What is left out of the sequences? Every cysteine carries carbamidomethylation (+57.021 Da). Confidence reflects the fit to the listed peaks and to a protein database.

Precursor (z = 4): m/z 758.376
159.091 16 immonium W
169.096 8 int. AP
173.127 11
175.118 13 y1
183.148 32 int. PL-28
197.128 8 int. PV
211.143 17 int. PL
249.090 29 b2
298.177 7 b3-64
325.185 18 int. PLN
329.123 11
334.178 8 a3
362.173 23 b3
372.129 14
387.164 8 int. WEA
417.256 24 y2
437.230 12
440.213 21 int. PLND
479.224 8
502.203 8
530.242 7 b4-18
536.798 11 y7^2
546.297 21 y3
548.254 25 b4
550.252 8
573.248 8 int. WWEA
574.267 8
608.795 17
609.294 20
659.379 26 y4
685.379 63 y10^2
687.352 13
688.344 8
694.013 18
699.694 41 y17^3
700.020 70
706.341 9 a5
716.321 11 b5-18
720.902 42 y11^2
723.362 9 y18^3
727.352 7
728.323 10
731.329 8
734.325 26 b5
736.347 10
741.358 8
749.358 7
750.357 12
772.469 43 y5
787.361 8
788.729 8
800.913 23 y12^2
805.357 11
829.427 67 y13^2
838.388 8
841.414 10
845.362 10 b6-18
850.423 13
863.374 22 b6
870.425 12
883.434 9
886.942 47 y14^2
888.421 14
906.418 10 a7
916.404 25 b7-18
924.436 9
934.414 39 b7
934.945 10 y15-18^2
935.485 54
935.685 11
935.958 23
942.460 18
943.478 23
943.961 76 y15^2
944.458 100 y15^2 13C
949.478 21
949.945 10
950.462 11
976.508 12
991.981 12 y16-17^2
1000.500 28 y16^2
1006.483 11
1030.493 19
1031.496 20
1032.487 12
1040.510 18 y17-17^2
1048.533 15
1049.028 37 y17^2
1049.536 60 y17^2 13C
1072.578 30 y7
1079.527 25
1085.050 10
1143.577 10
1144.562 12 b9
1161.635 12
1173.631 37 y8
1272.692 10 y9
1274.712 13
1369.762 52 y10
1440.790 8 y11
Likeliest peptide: M[+15.9949]TLWWEAPLNDGCAPVTHYIIEK[+114.0429]R, 0.90
Modifications: oxidation on M1 and a diglycine remnant of ubiquitin on K23
Chemical formula: C136H204N36O39S2
Share of listed intensity explained: 65%
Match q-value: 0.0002

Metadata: The sample was sourced from Mus musculus. Conditions of this sample: material: tibialis anterior muscle (pooled); extract: diGly (K-ε-GG) ubiquitin remnant peptide enrichment. Proteins were cut into peptides with trypsin. Setup: Orbitrap Fusion Lumos, HCD.